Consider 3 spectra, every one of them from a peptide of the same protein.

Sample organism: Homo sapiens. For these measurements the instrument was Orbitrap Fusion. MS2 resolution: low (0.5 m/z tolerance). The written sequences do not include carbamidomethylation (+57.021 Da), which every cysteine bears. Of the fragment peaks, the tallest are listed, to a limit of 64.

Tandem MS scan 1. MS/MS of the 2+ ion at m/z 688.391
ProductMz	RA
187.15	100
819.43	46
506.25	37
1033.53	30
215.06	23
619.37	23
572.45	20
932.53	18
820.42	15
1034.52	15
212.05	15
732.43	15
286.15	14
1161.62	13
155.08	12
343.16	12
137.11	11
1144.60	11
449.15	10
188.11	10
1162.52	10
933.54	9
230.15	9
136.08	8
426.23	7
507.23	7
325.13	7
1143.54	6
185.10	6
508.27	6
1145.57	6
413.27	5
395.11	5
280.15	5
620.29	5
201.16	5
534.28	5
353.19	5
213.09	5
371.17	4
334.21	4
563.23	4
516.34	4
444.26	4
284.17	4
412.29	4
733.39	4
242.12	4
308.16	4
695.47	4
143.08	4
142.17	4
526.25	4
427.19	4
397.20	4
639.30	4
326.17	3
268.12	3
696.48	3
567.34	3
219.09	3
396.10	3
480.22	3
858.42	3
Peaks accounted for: y1 at 155.08 | y2 at 286.15 | y3 at 449.15 | y4 at 506.25 | y5 at 619.37 | y6 at 732.43 | y7 at 819.43 | y8 at 932.53 | y9 at 1033.53 | y10 at 1161.62 | b2 at 215.06 | b3 at 343.16 | b4 at 444.26 | y1-H2O at 137.11 | y2-H2O at 268.12 | y10-H2O at 1143.54 | y10-NH3 at 1144.60 | y10-H2O++ at 572.45 | b3-H2O at 325.13 | b4-H2O at 426.23 | a2 at 187.15 | immonium Y at 136.08 | y4 M+1 at 507.23 | y5 M+1 at 620.29 | y6 M+1 at 733.39 | y7 M+1 at 820.42 | y8 M+1 at 933.54 | y9 M+1 at 1034.52 | y10-NH3 M+1 at 1145.57 | y10 M+1 at 1162.52
Ranked matches: {"TLQTISLLGYMK[Label:13C(6)15N(2)]": "high"}

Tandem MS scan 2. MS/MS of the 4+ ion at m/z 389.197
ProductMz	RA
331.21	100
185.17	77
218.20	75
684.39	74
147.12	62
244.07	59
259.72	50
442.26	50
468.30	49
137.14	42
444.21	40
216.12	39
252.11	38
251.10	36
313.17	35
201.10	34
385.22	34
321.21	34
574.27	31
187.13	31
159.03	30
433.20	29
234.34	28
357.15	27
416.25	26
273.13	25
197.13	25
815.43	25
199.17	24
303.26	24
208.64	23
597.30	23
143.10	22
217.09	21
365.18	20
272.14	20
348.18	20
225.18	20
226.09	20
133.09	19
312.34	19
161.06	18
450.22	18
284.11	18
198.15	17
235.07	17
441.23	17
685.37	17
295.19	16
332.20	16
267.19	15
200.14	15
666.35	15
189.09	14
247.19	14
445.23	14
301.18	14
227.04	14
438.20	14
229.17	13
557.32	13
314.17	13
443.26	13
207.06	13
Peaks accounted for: y1 at 185.17 | y2 at 321.21 | y3 at 468.30 | y4 at 597.30 | y5 at 684.39 | y6 at 815.43 | b2 at 189.09 | y2-H2O at 303.26 | y5-H2O at 666.35 | b3-H2O at 284.11 | a2 or y2++ at 161.06 | immonium W at 159.03
Ranked matches: {"STLHNWMSEFK[Label:13C(6)15N(2)]R[Label:13C(6)15N(4)]": "high"}

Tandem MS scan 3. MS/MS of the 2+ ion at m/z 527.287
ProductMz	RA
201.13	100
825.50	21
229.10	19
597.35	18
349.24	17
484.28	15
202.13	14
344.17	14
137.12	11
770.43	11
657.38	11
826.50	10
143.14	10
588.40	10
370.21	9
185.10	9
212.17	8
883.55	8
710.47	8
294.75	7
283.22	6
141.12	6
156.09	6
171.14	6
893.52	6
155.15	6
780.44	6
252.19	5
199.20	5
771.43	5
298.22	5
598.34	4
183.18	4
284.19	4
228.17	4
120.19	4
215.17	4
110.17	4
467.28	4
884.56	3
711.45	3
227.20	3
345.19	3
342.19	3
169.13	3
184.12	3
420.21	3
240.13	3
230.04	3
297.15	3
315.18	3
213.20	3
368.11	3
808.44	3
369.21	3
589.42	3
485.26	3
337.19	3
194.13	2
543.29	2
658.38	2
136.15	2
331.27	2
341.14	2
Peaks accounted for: y1 at 155.15 | y2 at 212.17 | y3 at 283.22 | y4 at 370.21 | y5 at 484.28 | y6 at 597.35 | y7 at 710.47 | y8 at 825.50 | b2 at 229.10 | b3 at 344.17 | b7 at 771.43 | y1-H2O at 137.12 | y2-H2O at 194.13 | y5-NH3 at 467.28 | y8-NH3 at 808.44 | a2 at 201.13 | y5 M+1 at 485.26 | y6 M+1 at 598.34 | y7 M+1 at 711.45 | y8 M+1 at 826.50
Ranked matches: {"DIDILNSAGK[Label:13C(6)15N(2)]": "high"}

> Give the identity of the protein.
SWI/SNF-related matrix-associated actin-dependent regulator of chromatin subfamily A member 5 (SMARCA5, O60264).

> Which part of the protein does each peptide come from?
TLQTISLLGYMK (212-223), STLHNWMSEFKR (239-250), DIDILNSAGK (431-440).

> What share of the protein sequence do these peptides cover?
3% coverage, from 34 of 1052 residues.